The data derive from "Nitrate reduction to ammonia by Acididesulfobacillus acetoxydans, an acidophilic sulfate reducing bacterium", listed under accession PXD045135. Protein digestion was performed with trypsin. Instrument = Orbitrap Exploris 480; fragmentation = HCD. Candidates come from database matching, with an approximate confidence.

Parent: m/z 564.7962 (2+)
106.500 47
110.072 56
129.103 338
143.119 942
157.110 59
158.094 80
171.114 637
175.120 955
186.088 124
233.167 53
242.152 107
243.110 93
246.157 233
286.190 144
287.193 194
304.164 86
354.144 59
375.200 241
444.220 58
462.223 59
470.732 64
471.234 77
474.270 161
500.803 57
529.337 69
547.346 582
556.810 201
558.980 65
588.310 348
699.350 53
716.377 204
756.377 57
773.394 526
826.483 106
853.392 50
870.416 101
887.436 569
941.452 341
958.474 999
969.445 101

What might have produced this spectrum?
AVANGQNVEAR
Probability correct: 0.99
Not ruled out: none found

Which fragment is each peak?
958.474 -> y9, 175.120 -> y1, 143.119 -> a2, 171.114 -> b2, 887.436 -> y8, 773.394 -> y7, 588.310 -> y5, 941.452 -> y9-NH3, 375.200 -> y3, 246.157 -> y2, 716.377 -> y6, 474.270 -> y4, 186.088 -> internal AN, 242.152 -> b3, 870.416 -> y8-NH3, 243.110 -> internal QN, 158.094 -> y1-NH3, 471.234 -> y9-NH3(2+), 470.732 -> y9-H2O(2+), 157.110 -> y1-H2O, 444.220 -> y8(2+), 756.377 -> y7-NH3, 699.350 -> y6-NH3

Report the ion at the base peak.
m/z 958.474: y9, the last 9 residues (ANGQNVEAR), charge 1+.

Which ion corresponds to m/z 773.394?
Peak at m/z 773.394, assigned y7: the last 7 residues (GQNVEAR), charge 1+.